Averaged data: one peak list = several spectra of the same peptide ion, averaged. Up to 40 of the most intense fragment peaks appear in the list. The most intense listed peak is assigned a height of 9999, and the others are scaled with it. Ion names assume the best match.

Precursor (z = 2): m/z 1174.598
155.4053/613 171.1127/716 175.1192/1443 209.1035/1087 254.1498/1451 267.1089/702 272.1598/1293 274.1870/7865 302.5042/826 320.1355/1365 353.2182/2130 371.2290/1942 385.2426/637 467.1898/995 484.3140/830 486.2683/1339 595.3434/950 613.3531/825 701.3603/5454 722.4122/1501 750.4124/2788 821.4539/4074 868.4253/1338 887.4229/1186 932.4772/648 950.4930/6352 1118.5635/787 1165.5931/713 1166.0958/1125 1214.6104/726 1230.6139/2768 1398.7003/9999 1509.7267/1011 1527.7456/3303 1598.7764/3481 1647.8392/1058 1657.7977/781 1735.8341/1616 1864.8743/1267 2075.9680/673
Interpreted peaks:
y1: 175.1192
y2: 274.1870
y4: 486.2683
y6: 701.3603
y8: 887.4229
y11: 1230.6139
y13: 1398.7003
y14: 1527.7456
y15: 1598.7764
y16: 1735.8341
y16^2: 868.4253
y17: 1864.8743
b2: 171.1127
b3: 272.1598
b4: 371.2290
b5: 484.3140
b6: 613.3531
b7: 750.4124
b8: 821.4539
b9: 950.4930
b16: 1647.8392
y14-18: 1509.7267
b3-18: 254.1498
b4-18: 353.2182
b6-18: 595.3434
b9-18: 932.4772
a7: 722.4122
precursor-18^2: 1165.5931
precursor-17^2: 1166.0958
internal HA: 209.1035
internal EH: 267.1089
internal EHAE: 467.1898
Peptide call: AVTVIEHAEPAPFVADSQPDVR
Chance of being right: 0.99
Modifications: none | Formula: C104H162N28O34 | Monoisotopic mass: 2347.1808 Da | Explained intensity: 92% | Backbone bonds with an ion: 14 of 21 | Protein's organism: Escherichia coli | Residues the ladder does not order: A1-V2, P10-A11, P12-V14, A15-D16, S17-Q18, P19-D20

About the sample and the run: The sample comes from Escherichia coli. Peptides were fragmented with HCD.